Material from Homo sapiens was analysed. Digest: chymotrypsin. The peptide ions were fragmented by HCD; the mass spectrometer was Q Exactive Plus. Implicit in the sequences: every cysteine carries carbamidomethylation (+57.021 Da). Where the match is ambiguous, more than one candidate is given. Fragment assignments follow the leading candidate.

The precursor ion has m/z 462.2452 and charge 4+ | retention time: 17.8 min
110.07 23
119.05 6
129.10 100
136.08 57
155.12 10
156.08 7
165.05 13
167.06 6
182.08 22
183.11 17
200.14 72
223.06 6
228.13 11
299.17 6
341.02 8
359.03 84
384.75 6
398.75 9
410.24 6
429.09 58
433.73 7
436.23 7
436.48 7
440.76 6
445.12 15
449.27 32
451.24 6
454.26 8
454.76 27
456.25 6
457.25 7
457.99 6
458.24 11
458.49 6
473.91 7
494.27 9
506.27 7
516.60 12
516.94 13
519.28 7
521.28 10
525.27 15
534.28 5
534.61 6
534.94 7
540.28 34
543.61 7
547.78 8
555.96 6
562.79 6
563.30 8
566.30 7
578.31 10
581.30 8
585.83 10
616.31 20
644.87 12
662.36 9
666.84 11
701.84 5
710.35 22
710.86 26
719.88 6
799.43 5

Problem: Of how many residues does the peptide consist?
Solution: Its length is 16 residues.

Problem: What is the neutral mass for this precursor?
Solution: That works out to 1844.952 Da: (m/z − 1.00728) × 4.

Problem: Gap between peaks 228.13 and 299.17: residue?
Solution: The gap is 71.04, which matches alanine (A), residue mass 71.04.

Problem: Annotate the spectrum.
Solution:
| m/z | ion |
|---|---|
| 110.07 | imm H |
| 136.08 | imm Y |
| 182.08 | y1 |
| 200.14 | a2 |
| 228.13 | b2 |
| 299.17 | b3 |
| 410.24 | b4-NH3 |
| 433.73 | y15⁴⁺ |
| 436.23 | int(HGQL) |
| 457.99 | precursor-NH3⁴⁺ |
| 458.24 | precursor-NH3⁴⁺+i |
| 473.91 | y12³⁺ |
| 516.60 | y13³⁺ |
| 516.94 | y13³⁺+i |
| 519.28 | y8²⁺ |
| 540.28 | y14³⁺ |
| 547.78 | y9²⁺ |
| 616.31 | y10²⁺ |
| 666.84 | y11²⁺ |
| 701.84 | y12-NH3²⁺ |
| 710.35 | y12²⁺ |
| 710.86 | y12²⁺+i |

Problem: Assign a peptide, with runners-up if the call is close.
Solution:
* NLAKSTHGQLRTDKNY, probability 99%